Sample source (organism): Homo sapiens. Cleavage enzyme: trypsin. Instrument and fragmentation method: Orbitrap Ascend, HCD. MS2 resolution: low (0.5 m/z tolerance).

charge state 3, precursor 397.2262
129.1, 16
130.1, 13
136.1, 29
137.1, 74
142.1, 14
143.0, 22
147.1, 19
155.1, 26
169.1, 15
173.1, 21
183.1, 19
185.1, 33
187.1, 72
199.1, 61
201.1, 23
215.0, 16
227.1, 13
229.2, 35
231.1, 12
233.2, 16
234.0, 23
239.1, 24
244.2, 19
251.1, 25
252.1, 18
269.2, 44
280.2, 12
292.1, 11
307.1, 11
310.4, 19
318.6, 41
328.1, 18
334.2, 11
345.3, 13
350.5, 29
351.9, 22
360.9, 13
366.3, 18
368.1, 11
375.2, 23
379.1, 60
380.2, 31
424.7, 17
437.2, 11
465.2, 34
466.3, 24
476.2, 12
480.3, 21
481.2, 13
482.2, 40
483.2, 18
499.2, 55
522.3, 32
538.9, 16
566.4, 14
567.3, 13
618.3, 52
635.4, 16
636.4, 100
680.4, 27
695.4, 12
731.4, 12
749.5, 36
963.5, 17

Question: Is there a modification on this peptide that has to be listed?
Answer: Yes, record a heavy SILAC label on K10.

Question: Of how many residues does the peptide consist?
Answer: Residue count: 10.

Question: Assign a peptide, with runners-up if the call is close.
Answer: LLDVIHTENK(+8.01)
Assignment confidence: 0.99

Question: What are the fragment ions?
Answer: [(636.4, "y5"), (137.1, "y1-18"), (199.1, "a2"), (499.2, "y4"), (269.2, "y2"), (318.6, "y5^2+"), (482.2, "y8^2+"), (749.5, "y6"), (155.1, "y1"), (251.1, "y2-18"), (375.2, "y6^2+"), (963.5, "y8"), (424.7, "y7^2+"), (538.9, "y9^2+"), (227.1, "b2"), (731.4, "y6-18")]

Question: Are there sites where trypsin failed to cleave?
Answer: Missed sites: 0.